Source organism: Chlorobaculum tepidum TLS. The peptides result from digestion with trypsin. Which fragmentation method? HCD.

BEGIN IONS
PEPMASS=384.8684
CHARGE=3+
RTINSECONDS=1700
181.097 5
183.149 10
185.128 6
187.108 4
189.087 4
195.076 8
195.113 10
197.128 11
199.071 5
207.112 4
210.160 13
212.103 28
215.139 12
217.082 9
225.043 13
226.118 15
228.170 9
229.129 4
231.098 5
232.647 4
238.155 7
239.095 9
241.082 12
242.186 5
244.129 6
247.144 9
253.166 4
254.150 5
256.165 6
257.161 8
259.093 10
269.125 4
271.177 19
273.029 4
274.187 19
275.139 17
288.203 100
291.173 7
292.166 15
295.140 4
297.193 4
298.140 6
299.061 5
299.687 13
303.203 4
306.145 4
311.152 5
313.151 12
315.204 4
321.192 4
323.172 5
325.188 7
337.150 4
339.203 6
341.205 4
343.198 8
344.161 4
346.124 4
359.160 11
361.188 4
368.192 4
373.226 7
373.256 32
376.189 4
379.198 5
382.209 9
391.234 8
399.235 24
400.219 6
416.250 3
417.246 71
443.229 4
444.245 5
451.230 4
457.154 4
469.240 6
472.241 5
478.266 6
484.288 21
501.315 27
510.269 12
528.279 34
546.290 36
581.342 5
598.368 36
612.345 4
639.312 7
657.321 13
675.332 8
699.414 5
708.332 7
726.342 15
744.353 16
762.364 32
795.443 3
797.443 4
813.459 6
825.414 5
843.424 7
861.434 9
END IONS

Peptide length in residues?
9 residues in total.

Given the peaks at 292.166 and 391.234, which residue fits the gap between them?
Here the gap is 99.068, a match for valine (V) with its residue mass of 99.068.

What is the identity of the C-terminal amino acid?
R (arginine).

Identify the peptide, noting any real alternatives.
{"YKVSEEELR": "very strong, 99%"}

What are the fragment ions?
y(2) 288.203, y(3) 417.246, y(4) 546.290, y(5) 675.332, y(6) 762.364, y(7) 861.434, b(2) 292.166, b(3) 391.234, b(4) 478.266, y(2)-NH3 271.177, y(3)-H2O 399.235, y(3)-NH3 400.219, y(4)-H2O 528.279, y(5)-H2O 657.321, y(6)-H2O 744.353, y(7)-H2O 843.424, b(2)-NH3 275.139, b(3)-H2O 373.226, internal KVS-H2O 297.193, internal KVS 315.204, internal SEE 346.124, internal KVSE 444.245
Further peaks fit a co-eluting peptide: LKPNTPQVVR, 3+, precursor 384.57. Ions: b(2) 242.186, y(2) 274.187, y(3) 373.256, y(4) 501.315, y(5) 598.368, y(6) 699.414, y(7) 813.459